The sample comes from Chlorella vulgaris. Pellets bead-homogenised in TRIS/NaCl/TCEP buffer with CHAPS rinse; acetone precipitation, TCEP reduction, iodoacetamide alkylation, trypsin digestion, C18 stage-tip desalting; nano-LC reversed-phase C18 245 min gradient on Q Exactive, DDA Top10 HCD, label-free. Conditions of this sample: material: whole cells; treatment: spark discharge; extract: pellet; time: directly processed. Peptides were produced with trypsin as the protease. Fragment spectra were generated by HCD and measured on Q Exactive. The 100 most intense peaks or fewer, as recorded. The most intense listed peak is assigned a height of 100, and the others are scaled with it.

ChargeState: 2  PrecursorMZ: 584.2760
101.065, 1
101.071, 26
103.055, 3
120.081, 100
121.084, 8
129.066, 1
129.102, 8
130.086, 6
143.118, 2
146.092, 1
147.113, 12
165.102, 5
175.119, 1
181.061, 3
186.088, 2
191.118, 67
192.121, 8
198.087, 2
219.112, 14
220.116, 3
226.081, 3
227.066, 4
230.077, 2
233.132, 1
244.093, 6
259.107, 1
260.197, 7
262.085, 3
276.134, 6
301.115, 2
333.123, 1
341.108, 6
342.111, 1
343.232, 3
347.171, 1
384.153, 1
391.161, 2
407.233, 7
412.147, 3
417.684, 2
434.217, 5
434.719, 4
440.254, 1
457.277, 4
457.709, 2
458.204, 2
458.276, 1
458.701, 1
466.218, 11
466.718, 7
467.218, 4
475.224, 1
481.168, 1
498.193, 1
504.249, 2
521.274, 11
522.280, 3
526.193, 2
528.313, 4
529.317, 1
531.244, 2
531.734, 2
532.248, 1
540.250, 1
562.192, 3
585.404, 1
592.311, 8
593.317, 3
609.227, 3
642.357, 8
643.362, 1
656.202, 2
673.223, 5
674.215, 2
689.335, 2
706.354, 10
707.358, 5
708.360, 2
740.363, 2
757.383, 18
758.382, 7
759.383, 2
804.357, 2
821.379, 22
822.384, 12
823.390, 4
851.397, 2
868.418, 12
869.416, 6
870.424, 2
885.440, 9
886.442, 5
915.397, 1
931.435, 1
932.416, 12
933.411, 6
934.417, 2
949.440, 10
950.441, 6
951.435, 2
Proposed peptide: AFQDNANM(ox)LK
Probability: 0.99
Competing matches: -
Elemental formula: C49H78N14O17S; Monoisotopic mass: 1166.5390 Da; Precursor error: -1.3 ppm; Bond coverage: 8 of 9; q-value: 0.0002; Protein: Membrane-associated 30 kDa chloroplastic (D9Q98_001461, A0A9D4U1Y9); Location: 151-160; Organism: Chlorella vulgaris; Observed mass: 1166.537 Da
Peak identities: 101.071 [Imm-Q] | 120.081 [Imm-F] | 121.084 [Imm-F 13C] | 129.102 [y_1-H2O] | 130.086 [y_1-NH3] | 147.113 [y_1] | 186.088 [internal-NA] | 191.118 [a_2] | 192.121 [a_2 13C] | 219.112 [b_2] | 220.116 [b_2 13C] | 230.077 [internal-DN] | 244.093 [internal-QD] | 260.197 [y_2] | 262.085 [internal-NM(ox)] | 276.134 [internal-FQ] | 301.115 [internal-DNA] | 333.123 [internal-ANM(ox)] | 343.232 [y_3-CH4SO] | 347.171 [b_3] | 391.161 [internal-FQD] | 407.233 [y_3] | 457.277 [y_4-CH4SO] | 458.276 [y_4-CH4SO 13C] | 466.218 [y_8-H2O^2] | 466.718 [y_8-H2O^2 13C] | 467.218 [y_8-H2O^2 13C2] | 475.224 [y_8^2] | 504.249 [y_4-NH3] | 521.274 [y_4] | 522.280 [y_4 13C] | 528.313 [y_5-CH4SO] | 529.317 [y_5-CH4SO 13C] | 540.250 [y_9-NH3^2] | 592.311 [y_5] | 593.317 [y_5 13C] | 642.357 [y_6-CH4SO] | 643.362 [y_6-CH4SO 13C] | 689.335 [y_6-NH3] | 706.354 [y_6] | 707.358 [y_6 13C] | 708.360 [y_6 13C2] | 757.383 [y_7-CH4SO] | 758.382 [y_7-CH4SO 13C] | 759.383 [y_7-CH4SO 13C2] | 804.357 [y_7-NH3] | 821.379 [y_7] | 822.384 [y_7 13C] | 823.390 [y_7 13C2] | 885.440 [y_8-CH4SO] | 886.442 [y_8-CH4SO 13C] | 931.435 [y_8-H2O] | 932.416 [y_8-NH3] | 933.411 [y_8-NH3 13C] | 934.417 [y_8-NH3 13C2] | 949.440 [y_8] | 950.441 [y_8 13C]